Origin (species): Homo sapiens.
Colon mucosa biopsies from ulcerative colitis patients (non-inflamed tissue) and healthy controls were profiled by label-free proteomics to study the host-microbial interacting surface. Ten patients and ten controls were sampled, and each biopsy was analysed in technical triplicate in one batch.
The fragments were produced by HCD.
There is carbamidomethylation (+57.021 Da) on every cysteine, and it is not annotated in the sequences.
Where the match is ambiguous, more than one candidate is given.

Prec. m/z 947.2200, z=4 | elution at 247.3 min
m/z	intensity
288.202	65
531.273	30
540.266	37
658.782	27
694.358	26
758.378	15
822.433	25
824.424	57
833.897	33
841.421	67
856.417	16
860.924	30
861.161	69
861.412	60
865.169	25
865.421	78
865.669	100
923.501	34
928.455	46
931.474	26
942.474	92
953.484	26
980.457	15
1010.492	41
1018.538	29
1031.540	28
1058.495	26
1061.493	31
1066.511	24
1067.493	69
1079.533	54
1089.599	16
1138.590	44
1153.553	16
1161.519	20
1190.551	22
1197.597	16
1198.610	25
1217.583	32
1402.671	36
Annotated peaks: 288.202 y(2), 694.358 y(5), 841.421 y(6), 942.474 y(7), 1079.533 y(8), 540.266 y(8)²⁺, 1402.671 y(10), 758.378 y(11)²⁺, 822.433 y(12)²⁺, 1067.493 y(16)²⁺, 1058.495 y(16)-H2O²⁺
Top candidate: TLKYPIEHGIVTNWDDMEKIWHHTFYNELR [probable]
Chemical formula: C175H253N45O48S
Calculated monoisotopic mass: 3784.8460 Da
Precursor error: +1.3 ppm
Measured neutral mass: 3784.851 Da
Residues whose order the peaks leave open: T1-W14, D15-E18, W21-H22, Y26-E28, L29-R30